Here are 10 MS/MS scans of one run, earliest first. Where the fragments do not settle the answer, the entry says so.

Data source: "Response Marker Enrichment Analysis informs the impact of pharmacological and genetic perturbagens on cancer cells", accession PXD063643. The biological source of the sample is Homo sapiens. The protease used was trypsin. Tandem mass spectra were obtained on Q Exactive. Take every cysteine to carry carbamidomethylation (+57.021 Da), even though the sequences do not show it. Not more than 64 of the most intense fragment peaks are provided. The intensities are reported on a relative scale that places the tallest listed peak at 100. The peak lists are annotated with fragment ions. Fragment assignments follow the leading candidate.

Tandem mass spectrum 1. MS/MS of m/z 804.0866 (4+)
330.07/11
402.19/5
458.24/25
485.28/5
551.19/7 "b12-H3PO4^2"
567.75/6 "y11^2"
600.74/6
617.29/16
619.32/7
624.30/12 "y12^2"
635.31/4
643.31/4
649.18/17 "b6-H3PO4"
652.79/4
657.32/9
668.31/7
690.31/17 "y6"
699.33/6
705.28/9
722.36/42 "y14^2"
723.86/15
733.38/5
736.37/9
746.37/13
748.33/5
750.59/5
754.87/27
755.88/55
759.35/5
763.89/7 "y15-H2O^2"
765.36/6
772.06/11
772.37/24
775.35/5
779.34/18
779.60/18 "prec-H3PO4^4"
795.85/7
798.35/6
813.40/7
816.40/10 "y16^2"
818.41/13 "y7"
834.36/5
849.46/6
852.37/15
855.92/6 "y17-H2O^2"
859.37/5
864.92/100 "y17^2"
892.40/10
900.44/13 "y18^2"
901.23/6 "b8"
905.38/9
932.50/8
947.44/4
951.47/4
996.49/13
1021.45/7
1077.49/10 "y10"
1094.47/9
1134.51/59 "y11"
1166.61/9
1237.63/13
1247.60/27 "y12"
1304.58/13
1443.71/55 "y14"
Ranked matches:
* S(ph)HMSGS(ph)PGPGGSNTAPSTPVIGGSDKPGMEEK, probability 50%
* SHMS(ph)GS(ph)PGPGGSNTAPSTPVIGGSDKPGMEEK, probability 25%
* S(ph)HMS(ph)GSPGPGGSNTAPSTPVIGGSDKPGMEEK, probability 10%
The site of the modification is ambiguous.

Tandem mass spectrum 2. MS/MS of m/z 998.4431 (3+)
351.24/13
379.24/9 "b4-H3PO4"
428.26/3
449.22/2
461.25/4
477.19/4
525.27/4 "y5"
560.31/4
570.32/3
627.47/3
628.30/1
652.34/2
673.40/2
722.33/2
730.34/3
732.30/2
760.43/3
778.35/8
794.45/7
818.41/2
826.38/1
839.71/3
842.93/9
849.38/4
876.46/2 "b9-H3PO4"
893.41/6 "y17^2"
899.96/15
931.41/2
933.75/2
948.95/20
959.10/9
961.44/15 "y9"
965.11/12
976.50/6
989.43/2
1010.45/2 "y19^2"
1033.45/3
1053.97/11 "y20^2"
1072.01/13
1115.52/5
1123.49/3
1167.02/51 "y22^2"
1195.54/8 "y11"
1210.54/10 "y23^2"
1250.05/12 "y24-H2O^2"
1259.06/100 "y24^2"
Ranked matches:
* IS(ph)PVPSPESAYTAETTSPHPSHDGSSFK, probability 90%
Molecular formula: C127H190N33O49P
Order taken from the database: I1-V4, P7-E8, A10-Y11, T12-S17, P18-H19, P20-D23, G24-K28

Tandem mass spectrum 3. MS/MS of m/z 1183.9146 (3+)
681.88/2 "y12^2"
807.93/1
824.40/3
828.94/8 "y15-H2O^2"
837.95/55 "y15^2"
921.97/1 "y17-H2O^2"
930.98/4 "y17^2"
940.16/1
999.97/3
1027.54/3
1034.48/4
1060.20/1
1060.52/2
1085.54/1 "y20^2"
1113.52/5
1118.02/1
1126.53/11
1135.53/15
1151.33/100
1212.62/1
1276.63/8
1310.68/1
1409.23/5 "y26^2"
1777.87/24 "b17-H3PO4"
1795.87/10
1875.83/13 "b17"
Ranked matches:
* WGQPPS(ph)PTPVPRPPDADPNTPSPKPLEGRPER, probability 55%
* another sequence or form, probability 45%

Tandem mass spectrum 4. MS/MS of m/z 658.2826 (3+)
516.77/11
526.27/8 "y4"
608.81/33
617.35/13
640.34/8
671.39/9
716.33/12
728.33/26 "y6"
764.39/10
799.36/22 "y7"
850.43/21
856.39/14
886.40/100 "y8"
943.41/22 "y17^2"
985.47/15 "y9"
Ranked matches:
* SSSMS(ph)SIDLVSASDDVHR, probability 20%
* SSSMSS(ph)IDLVSASDDVHR, probability 20%
* SSS(ph)MSSIDLVSASDDVHR, probability 20%
* SS(ph)SMSSIDLVSASDDVHR, probability 15%
* another sequence or form, probability 25%
The site of the modification is ambiguous.

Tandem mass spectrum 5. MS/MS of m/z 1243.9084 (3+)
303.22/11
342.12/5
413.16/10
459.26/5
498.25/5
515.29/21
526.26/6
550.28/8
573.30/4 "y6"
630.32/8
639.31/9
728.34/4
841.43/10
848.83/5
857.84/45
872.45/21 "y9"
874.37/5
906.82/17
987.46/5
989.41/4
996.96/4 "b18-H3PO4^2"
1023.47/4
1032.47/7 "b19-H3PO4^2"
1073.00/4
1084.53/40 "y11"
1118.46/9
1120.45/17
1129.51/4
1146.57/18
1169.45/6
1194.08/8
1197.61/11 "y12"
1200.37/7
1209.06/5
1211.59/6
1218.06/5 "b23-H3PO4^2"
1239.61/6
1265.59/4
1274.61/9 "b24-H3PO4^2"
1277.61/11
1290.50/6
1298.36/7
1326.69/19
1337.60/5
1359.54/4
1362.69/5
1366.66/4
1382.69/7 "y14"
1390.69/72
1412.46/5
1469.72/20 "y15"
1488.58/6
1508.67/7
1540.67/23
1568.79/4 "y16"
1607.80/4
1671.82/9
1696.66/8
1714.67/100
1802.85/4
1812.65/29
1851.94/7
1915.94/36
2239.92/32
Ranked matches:
* KYTLENKEEGSLS(ph)DTEADAVSGQLPDPTTNPSAGK, probability 25%
* KYTLENKEEGS(ph)LSDTEADAVSGQLPDPTTNPSAGK, probability 25%
* KYT(ph)LENKEEGSLSDTEADAVSGQLPDPTTNPSAGK, probability 20%
* KYTLENKEEGSLSDT(ph)EADAVSGQLPDPTTNPSAGK, probability 15%
The site of the modification is ambiguous.

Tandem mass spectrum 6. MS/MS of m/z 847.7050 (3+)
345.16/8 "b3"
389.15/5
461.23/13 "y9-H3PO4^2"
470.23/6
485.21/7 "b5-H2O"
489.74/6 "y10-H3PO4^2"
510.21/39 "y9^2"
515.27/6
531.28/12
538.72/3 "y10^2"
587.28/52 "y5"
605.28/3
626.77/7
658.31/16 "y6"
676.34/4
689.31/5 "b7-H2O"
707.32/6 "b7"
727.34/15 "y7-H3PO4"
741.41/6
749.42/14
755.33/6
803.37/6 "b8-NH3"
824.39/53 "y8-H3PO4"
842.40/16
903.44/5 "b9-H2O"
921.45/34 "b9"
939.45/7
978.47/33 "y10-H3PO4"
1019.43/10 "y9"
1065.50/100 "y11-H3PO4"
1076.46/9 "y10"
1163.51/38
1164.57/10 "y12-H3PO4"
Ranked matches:
* NVMSAFGLTDDQVSGPPS(ph)APAEDR, probability 85%
* NVMSAFGLTDDQVS(ph)GPPSAPAEDR, probability 5%
The site of the modification is ambiguous.
Molecular formula: C103H162N29O42PS
Order taken from the database: N1-M3, S4-G7, L8-T9, D10-S14, P16-S18, P20-R24

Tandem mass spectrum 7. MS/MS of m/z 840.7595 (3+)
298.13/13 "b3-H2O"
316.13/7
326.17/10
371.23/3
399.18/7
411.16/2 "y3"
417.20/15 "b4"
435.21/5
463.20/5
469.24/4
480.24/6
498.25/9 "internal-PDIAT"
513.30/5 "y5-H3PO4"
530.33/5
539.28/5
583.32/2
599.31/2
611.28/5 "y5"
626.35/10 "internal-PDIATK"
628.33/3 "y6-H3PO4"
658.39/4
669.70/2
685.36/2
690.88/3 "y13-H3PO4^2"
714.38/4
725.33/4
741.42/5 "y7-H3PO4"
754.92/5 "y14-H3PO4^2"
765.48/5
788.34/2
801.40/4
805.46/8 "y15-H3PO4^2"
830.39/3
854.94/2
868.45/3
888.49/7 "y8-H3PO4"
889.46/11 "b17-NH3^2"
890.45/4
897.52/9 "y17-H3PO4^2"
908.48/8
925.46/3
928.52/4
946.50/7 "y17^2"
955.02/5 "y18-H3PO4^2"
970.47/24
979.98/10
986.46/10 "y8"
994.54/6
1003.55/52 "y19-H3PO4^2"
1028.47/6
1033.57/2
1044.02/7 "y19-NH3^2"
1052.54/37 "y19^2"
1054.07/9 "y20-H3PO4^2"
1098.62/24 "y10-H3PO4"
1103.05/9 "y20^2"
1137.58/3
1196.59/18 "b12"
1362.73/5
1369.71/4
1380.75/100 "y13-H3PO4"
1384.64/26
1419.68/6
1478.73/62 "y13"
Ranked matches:
* DSITPDIATKPGQPLFLDSIS(ph)PK, probability 95%
Molecular formula: C110H179N26O39P
Order taken from the database: D1-I3, P5-D6, I7-K10, P11-G12, Q13-L15, F16-D18, S19-I20, S21-K23

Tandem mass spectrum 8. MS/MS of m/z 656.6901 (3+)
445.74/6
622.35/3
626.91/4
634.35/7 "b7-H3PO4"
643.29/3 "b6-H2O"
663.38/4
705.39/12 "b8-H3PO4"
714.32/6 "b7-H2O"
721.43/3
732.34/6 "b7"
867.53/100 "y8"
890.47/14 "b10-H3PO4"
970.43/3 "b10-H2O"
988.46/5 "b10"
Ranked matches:
* S(ph)PVSPLAAQGIPLPAQLTK, probability 30%
* SPVS(ph)PLAAQGIPLPAQLTK, probability 30%
* another sequence or form, probability 40%
The site of the modification is ambiguous.

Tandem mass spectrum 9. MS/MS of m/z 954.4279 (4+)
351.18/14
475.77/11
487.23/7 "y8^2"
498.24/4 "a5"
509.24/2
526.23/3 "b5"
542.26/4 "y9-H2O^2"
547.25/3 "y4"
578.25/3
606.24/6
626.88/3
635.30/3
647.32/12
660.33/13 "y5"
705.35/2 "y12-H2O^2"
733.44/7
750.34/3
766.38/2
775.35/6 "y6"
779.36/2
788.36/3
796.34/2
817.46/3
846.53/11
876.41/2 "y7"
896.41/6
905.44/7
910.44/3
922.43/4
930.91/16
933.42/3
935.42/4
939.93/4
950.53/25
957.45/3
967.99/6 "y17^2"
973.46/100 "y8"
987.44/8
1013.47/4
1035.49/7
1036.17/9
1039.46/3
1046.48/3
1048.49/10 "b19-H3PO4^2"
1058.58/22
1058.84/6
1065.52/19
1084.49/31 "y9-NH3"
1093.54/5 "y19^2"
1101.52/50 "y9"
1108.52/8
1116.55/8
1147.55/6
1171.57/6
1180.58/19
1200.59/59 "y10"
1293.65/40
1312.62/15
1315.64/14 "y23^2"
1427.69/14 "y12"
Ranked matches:
* SSGFFS(ph)SFEESDIENHLISGHNIVQPTDIEENR, probability 40%
* SSGFFSS(ph)FEESDIENHLISGHNIVQPTDIEENR, probability 35%
* SSGFFSSFEES(ph)DIENHLISGHNIVQPTDIEENR, probability 5%
* another sequence or form, probability 20%
The site of the modification is ambiguous.

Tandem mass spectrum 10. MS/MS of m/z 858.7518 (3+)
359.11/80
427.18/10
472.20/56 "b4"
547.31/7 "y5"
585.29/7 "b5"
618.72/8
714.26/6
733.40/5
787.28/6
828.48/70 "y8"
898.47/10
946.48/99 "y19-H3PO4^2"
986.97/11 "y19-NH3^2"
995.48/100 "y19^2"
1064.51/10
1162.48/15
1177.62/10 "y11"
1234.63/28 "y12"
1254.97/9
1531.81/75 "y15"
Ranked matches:
* DNELLPPPS(ph)PSLGSFDPLAELTGK, probability 85%
* another sequence or form, probability 15%
Molecular formula: C112H177N26O41P
Order taken from the database: D1-L4, P6-S9, P10-L12, S14-D16, P17-A19, E20-K24